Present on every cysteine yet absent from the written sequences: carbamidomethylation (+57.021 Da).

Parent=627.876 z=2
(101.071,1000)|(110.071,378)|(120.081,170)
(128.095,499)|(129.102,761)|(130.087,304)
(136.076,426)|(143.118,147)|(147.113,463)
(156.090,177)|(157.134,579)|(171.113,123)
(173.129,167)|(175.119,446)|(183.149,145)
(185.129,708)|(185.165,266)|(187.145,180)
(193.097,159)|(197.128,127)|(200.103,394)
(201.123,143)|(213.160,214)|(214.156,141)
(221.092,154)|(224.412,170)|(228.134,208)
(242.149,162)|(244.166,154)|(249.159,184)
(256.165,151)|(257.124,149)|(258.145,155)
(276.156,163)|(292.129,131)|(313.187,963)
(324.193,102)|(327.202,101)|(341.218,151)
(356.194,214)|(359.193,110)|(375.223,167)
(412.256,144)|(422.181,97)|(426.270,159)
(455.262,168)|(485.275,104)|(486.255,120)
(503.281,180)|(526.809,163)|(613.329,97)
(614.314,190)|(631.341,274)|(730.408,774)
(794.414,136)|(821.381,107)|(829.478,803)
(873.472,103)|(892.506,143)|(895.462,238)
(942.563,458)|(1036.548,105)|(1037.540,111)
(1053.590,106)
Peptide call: IAQLVVQQVEK
Estimated confidence: 0.99
Other possibilities: none
Intensity explained: 67%
Residues whose order the peaks leave open: I1-A2
Peak assignments: y1 at 147.113 | y2 at 276.156 | y3 at 375.223 | y4 at 503.281 | y5 at 631.341 | y6 at 730.408 | y7 at 829.478 | y8 at 942.563 | b2 at 185.129 | b3 at 313.187 | b4 at 426.270 | y1-18 at 129.102 | y1-17 at 130.087 | y2-18 at 258.145 | y4-18 at 485.275 | y4-17 at 486.255 | y5-18 at 613.329 | y5-17 at 614.314 | y9-17 at 1053.590 | y9-18^2 at 526.809 | a2 at 157.134 | internal LV-28 at 185.165 | internal AQ at 200.103 | internal LV at 213.160 | internal QL-28 at 214.156 | internal VQ at 228.134 | internal QL at 242.149 | internal QQ at 257.124 | internal VVQ at 327.202 | internal QLV at 341.218 | internal VQQ at 356.194 | internal AQLV at 412.256 | internal VVQQ at 455.262 | imm Q at 101.071

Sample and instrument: Sample: Streptomyces peucetius subsp. caesius. Proteins were digested with trypsin. How were the spectra acquired? On Q Exactive HF, using HCD.